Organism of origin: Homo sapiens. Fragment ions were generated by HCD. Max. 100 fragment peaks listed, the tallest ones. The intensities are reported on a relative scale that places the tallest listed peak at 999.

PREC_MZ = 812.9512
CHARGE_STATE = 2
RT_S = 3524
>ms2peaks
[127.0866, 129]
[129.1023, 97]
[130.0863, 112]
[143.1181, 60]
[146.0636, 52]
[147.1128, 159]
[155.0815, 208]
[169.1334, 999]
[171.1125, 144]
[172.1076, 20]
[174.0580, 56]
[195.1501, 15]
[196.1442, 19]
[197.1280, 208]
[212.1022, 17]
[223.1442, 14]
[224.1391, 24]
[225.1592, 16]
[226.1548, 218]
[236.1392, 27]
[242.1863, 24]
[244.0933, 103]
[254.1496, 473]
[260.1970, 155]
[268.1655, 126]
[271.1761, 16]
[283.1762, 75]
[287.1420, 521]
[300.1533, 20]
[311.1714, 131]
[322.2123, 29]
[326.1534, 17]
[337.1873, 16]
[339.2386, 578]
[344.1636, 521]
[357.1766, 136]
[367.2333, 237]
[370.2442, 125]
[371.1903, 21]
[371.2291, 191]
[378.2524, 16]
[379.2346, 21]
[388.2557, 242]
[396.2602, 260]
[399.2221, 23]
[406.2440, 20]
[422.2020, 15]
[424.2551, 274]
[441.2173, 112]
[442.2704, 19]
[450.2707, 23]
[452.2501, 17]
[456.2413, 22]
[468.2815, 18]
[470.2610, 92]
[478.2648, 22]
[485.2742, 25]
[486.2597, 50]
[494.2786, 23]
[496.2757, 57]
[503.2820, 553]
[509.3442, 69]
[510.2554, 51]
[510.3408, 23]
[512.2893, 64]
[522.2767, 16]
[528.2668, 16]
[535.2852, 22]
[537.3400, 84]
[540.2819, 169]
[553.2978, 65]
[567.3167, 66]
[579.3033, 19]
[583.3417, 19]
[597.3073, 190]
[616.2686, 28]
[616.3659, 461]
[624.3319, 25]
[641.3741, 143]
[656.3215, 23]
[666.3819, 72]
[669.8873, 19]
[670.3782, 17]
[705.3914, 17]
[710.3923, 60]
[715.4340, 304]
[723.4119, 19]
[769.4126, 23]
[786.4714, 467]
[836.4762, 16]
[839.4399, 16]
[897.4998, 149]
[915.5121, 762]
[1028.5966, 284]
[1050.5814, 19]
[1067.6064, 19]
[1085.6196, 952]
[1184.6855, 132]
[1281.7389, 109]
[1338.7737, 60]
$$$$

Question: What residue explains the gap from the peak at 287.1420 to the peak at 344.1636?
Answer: The gap comes to 57.0216. The residue that fits is glycine (G), residue mass 57.0215.

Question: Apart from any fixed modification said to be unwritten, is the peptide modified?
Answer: Yes. Modification(s): acetylation on the N-terminus.

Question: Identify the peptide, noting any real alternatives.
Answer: (+42.01)-MLGPVGIEAVLDQLK, probability 0.99

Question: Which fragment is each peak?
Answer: 169.13 -> PV-CO internal, 1085.62 -> y10, 915.51 -> y8, 503.28 -> y4, 287.14 -> b2, 344.16 -> b3, 254.15 -> GPV internal, 786.47 -> y7, 616.37 -> y5, 715.43 -> y6, 1028.60 -> y9, 388.26 -> y3, 367.23 -> LGPV internal, 155.08 -> GP internal, 197.13 -> PV internal, 371.23 -> y3-NH3, 597.31 -> b6, 540.28 -> b5, 147.11 -> y1, 260.20 -> y2, 897.50 -> y8-H2O, 171.11 -> LG internal, 641.37 -> y12(2+), 357.18 -> LDQ internal, 1184.69 -> y11, 311.17 -> GPVG internal, 127.09 -> GP-CO internal, 268.17 -> LGP internal, 370.24 -> y3-H2O, 130.09 -> y1-NH3, 441.22 -> b4, 1281.74 -> y12, 244.09 -> DQ internal, 129.10 -> y1-H2O, 470.26 -> LDQL internal, 567.32 -> PVGIEA internal, 512.29 -> a5, 143.12 -> LG-CO internal, 1338.77 -> y13, 710.39 -> b7, 496.28 -> PVGIE internal, 174.06 -> b1, 146.06 -> a1, 486.26 -> y4-NH3, 485.27 -> y4-H2O, 242.19 -> y2-H2O, 399.22 -> VGIE internal, 456.24 -> VLDQ internal, 371.19 -> GIEA internal, 300.15 -> GIE internal, 669.89 -> y13(2+), 1067.61 -> y10-H2O, 326.15 -> b3-H2O, 522.28 -> b5-H2O, 839.44 -> b8

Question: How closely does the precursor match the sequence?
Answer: Theory gives m/z 812.9526; the error is then -1.7 ppm.

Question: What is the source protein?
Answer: Septin-12 (SEPTIN12, Q8IYM1), residues 26 to 40.